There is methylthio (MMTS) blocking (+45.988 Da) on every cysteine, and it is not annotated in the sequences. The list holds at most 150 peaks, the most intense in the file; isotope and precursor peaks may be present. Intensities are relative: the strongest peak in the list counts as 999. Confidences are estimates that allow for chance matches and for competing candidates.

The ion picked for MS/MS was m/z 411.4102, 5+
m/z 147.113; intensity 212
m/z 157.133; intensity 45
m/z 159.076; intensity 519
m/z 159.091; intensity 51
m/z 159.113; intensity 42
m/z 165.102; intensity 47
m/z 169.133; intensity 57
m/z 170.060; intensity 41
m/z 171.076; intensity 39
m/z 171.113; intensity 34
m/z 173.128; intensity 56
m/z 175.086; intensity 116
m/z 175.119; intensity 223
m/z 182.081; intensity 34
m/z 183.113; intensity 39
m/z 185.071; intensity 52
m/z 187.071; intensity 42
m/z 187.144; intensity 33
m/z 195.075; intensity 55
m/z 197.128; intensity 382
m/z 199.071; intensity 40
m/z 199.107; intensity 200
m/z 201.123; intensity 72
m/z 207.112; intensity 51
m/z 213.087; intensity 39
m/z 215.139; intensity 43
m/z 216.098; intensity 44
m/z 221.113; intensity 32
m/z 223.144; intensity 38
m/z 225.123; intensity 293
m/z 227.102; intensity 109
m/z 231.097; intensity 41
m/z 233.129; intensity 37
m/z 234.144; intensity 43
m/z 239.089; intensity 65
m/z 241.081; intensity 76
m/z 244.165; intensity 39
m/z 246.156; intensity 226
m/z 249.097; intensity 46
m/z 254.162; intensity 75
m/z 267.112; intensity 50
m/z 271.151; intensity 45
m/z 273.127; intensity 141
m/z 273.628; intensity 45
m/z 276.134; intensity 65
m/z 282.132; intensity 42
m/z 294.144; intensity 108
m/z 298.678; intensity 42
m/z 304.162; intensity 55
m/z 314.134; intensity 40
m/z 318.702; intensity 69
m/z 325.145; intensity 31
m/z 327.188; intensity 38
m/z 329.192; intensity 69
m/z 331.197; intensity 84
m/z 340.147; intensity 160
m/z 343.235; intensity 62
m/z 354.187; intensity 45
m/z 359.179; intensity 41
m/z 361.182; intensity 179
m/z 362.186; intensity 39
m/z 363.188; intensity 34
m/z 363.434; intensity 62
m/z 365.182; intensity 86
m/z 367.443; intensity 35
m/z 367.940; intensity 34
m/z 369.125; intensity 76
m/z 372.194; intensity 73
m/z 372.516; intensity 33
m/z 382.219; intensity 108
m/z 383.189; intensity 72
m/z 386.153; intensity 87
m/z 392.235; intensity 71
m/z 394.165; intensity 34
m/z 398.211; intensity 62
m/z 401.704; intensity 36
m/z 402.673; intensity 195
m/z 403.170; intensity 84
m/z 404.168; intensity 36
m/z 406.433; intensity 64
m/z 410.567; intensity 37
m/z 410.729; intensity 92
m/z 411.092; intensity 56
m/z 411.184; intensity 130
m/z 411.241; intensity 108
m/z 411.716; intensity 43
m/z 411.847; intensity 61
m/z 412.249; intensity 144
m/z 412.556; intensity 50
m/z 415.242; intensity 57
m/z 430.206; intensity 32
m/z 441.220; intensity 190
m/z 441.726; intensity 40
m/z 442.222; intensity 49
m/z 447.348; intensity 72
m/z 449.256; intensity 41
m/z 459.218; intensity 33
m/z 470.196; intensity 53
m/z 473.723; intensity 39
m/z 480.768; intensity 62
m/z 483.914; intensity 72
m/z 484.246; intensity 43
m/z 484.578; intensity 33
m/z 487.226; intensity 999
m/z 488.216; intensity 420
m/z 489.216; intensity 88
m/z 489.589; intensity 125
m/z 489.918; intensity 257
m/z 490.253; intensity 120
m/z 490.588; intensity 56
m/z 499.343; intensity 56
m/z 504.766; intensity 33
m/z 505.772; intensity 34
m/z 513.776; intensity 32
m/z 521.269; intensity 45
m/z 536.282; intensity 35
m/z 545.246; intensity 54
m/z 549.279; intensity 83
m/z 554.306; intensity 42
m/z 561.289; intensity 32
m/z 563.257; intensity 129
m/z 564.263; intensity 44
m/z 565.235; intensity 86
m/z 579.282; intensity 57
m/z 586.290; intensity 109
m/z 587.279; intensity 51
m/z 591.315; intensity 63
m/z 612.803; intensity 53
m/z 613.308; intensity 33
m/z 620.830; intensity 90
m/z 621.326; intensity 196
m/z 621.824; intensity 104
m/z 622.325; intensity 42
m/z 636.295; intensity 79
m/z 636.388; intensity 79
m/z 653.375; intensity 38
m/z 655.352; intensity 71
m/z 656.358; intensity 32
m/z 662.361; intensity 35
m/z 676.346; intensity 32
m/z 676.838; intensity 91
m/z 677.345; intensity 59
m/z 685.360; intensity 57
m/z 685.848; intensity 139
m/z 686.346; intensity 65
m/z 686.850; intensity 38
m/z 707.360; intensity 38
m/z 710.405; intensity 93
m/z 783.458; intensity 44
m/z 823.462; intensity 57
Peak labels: y1+ at 147.113, b2+ at 271.151, internal PES at 314.134, y5++ at 318.702, y3+ at 343.235, b3-H2O+ at 354.187, b3+ at 372.194, y6++ at 392.235, y7++ at 449.256, b4-NH3+ at 470.196, b4+ at 487.226, y12+++ at 489.918, y12+++ isotope at 490.253, y12+++ 2nd isotope at 490.588, y4+ at 499.343, y8++ at 513.776, y14+++ at 561.289, b5+ at 586.290, y10-NH3++ at 612.803, y10-NH3++ isotope at 613.308, y10++ at 621.326, y10++ isotope at 621.824, y10++ 2nd isotope at 622.325, y5+ at 636.388, y11-H2O++ at 676.838, y11-H2O++ isotope at 677.345, y11++ at 685.848, y11++ isotope at 686.346, y11++ 2nd isotope at 686.850, y6+ at 783.458
Likeliest peptide: RNTDVPESQQ(+0.98)NFHRPVK
Assignment confidence: 40%
Runners-up: RNTDVPESQ(+0.98)QNFHRPVK [30%]; RNTDVPESQQN(+0.98)FHRPVK [25%]
Protein match: PHD finger protein 3 (PHF3, Q92576)

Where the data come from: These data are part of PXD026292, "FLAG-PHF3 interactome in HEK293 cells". The sample analysed here came from Homo sapiens. The sample: strain: HEK293T; material: cells (anti-FLAG immunoprecipitate); time: 48 h after transfection. Cleaved with trypsin. Acquired on Q Exactive with HCD.